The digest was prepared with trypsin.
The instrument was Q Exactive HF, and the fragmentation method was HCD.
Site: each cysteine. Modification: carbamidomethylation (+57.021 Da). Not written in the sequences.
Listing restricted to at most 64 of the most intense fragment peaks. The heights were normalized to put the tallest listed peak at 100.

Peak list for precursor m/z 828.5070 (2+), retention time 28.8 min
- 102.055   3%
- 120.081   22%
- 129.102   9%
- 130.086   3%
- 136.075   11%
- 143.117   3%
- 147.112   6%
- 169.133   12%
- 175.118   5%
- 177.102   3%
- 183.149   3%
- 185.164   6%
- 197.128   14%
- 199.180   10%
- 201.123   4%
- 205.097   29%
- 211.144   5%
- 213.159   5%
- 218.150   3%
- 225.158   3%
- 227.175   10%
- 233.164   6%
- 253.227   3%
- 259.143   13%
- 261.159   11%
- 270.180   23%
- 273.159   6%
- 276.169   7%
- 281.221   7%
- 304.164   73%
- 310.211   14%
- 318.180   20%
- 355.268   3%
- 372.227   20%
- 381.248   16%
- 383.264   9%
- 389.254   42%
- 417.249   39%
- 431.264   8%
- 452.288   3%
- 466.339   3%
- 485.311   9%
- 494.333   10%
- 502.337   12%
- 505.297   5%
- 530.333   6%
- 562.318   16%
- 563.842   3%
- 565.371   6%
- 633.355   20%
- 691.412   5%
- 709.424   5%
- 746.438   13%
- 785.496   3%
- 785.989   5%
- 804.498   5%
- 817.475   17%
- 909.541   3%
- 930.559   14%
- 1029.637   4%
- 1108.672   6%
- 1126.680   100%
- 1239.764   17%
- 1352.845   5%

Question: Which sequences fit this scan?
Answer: FGVILPVLAIAGSLSAK
Probability: 0.99
Also possible: -

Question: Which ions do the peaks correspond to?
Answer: 120.081 imm(F), 129.102 y_1-H2O, 130.086 y_1-NH3, 147.112 y_1, 169.133 int. PV-CO, 177.102 a_2, 183.149 int. LP-CO, 185.164 int. VI-CO, 197.128 int. PV, 199.180 int. IL-CO, 201.123 y_2-NH3, 205.097 b_2, 211.144 int. LP, 213.159 int. VI, 218.150 y_2, 227.175 int. IL, 270.180 int. GVI, 276.169 a_3, 304.164 b_3, 310.211 int. LPV, 381.248 int. PVLA, 383.264 int. GVIL, 389.254 a_4, 417.249 b_4, 494.333 int. PVLAI, 502.337 a_5, 505.297 y_5, 530.333 b_5, 562.318 y_6, 563.842 y_12^2, 565.371 int. PVLAIA, 633.355 y_7, 746.438 y_8, 817.475 y_9, 930.559 y_10, 1108.672 y_12-H2O, 1126.680 y_12, 1239.764 y_13, 1352.845 y_14

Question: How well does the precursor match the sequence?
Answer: The calculated m/z equals 828.5084; accordingly, the error equals -1.6 ppm.

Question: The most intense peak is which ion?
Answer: m/z 1126.680 represents y_12, namely the last 12 residues (PVLAIAGSLSAK), charge 1+.